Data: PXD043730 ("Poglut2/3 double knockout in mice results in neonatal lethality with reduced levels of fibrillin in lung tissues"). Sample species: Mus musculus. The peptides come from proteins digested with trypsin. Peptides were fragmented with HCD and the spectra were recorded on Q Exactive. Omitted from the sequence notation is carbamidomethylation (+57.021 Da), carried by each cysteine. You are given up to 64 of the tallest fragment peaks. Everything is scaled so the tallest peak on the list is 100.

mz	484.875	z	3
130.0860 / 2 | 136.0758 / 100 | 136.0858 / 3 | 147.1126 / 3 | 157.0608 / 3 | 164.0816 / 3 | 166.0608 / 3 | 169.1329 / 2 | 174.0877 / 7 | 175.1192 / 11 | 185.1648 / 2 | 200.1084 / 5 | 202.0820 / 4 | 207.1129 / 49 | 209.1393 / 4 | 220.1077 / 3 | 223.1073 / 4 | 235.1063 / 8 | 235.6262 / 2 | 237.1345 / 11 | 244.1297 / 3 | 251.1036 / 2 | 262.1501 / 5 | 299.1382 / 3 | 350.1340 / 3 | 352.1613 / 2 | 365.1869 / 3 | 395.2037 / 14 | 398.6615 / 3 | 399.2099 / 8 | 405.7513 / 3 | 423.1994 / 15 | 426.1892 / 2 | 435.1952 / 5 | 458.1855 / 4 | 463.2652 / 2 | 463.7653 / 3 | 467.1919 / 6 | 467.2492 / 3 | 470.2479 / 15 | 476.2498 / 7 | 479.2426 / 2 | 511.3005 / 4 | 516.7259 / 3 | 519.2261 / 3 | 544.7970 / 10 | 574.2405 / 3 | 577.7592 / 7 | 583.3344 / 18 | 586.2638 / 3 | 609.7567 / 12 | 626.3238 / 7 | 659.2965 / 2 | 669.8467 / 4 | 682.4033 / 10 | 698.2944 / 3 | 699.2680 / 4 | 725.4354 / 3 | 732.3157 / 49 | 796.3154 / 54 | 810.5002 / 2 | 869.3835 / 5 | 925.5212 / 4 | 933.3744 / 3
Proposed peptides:
1. AYADVHPMM(ox)MDR [weak, 45%]
2. AYADVHPMMM(ox)DR [very weak, 35%]
3. AYADVHPM(ox)MMDR [very weak, 20%]
The fragments leave the site open.
From protein: Carboxypeptidase Z (Cpz, Q8R4V4)
Taxon: Mus musculus
Neutral mass: 1451.603 Da
Matched peaks, assuming the first:
175.1192,y1
699.2680,y5
350.1340,y5++
796.3154,y6
398.6615,y6++
933.3744,y7
467.1919,y7++
574.2405,y9++
609.7567,y10++
235.1063,b2
732.3157,y6-CH4SO
435.1952,y7-CH4SO++
458.1855,y7-H2O++
577.7592,y10-CH4SO++
207.1129,a2
209.1393,int VH-CO
237.1345,int VH
352.1613,int DVH
423.1994,int ADVH
136.0758,Imm-Y